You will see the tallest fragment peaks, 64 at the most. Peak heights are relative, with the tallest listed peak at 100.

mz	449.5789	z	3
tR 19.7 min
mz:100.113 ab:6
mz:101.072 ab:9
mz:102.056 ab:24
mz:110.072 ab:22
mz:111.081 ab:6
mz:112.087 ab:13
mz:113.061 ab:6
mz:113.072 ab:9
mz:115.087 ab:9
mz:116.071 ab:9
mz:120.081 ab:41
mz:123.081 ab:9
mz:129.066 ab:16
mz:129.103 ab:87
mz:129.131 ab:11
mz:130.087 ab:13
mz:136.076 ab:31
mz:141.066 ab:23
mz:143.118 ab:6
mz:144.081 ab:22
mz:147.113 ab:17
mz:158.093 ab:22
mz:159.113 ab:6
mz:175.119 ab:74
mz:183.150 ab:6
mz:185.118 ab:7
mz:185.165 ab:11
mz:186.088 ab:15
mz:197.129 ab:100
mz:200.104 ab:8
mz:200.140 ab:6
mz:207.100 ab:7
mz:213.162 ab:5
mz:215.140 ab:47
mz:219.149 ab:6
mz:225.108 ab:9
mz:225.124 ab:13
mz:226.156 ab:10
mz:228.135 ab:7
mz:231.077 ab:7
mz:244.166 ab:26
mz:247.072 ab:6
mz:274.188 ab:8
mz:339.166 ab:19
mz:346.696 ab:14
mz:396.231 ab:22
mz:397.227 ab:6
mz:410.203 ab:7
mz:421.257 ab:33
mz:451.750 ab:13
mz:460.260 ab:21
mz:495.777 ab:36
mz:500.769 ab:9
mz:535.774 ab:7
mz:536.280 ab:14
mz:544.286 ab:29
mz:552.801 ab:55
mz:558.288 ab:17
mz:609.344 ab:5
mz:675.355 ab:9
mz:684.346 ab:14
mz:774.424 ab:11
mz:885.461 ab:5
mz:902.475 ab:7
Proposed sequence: ELNAQVRDFVR
Confidence in the match: 99%
Next best: -
Modifications: none | Backbone bonds with an ion: 10 of 10 | Protein's organism: Nitrospira moscoviensis | Observed mass: 1345.715 Da | Order not shown by the fragments: none
Matched peaks:
Q immonium	101.072
a1	102.056
R-NH3 immonium	112.087
F immonium	120.081
y1-NH3	158.093
y1	175.119
internal NA	186.088
internal AQ	200.104
internal LN-CO	200.140
a2	215.140
b2-H2O	225.124
internal LN	228.135
y2	274.188
b3-H2O	339.166
y5²⁺	346.696
y6²⁺	396.231
b4-H2O	410.203
y3	421.257
y7-NH3²⁺	451.750
y7²⁺	460.260
y8²⁺	495.777
y4	536.280
y9-NH3²⁺	544.286
y9²⁺	552.801
y10²⁺	609.344
y5-NH3	675.355
y6-NH3	774.424

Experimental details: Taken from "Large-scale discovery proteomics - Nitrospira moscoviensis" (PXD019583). This one is from Nitrospira moscoviensis. Conditions of this sample: strain: M-1; genome: NZ_CP011801.1; material: cells; medium: NOB mineral salts medium with nitrite; setting: membrane bioreactor, steady state; extract: membrane protein fraction (DDM solubilised). The enzyme used for digestion was trypsin. Instrument = Q Exactive.